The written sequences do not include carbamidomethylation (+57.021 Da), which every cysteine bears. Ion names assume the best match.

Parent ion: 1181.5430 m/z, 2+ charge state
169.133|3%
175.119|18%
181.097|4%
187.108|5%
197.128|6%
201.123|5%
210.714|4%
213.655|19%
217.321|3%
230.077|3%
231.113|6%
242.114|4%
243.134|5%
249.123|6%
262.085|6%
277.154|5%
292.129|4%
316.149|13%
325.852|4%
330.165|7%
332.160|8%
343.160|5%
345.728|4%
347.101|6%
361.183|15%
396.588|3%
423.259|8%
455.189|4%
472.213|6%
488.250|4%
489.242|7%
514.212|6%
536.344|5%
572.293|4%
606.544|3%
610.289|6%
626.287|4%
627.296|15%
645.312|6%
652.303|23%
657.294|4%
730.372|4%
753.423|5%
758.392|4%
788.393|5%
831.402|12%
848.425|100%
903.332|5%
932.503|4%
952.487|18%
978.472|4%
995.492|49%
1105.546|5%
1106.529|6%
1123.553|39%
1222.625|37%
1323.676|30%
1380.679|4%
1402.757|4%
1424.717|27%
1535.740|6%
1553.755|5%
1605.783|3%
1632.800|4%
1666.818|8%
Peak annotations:
169.13	internal PV-CO
175.12	y1
197.13	internal PV
201.12	internal TV
230.08	internal DN
231.11	b2-H2O
249.12	b2
262.09	internal TC
292.13	internal YQ
332.16	b3-H2O
347.10	internal CAD
361.18	y3
472.21	y4-NH3
488.25	internal PVYQ
489.24	y4
652.30	y5
831.40	y7-NH3
848.43	y7
978.47	y8-NH3
995.49	y8
1105.55	y9-H2O
1106.53	y9-NH3
1123.55	y9
1222.63	y10
1323.68	y11
1424.72	y12
1535.74	y13-NH3
1666.82	y14
Best candidate: FTTCADNQTTVQFPVYQGER [0.99]
PTMs: only the fixed ones | Elemental formula: C102H152N28O35S | Monoisotopic mass: 2361.0696 Da | Explained intensity: 68% | Bond coverage: 12 of 19 | Residues whose order the peaks leave open: F1-T2, T3-D6, N7-Q8, P14-V15, G18-E19

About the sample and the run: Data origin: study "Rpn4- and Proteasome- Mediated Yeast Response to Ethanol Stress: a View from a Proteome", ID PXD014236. The sample is from Saccharomyces cerevisiae. Baker's yeast strains (wild type, RPN4 deletion, and reduced-proteasome PRE1 promoter mutant) were exposed briefly to ethanol. The proteomes were compared to see how the ubiquitin-proteasome system and Rpn4 shape the ethanol stress response. The sample: medium: YPD. The protease used was trypsin. MS/MS acquired on Q Exactive HF.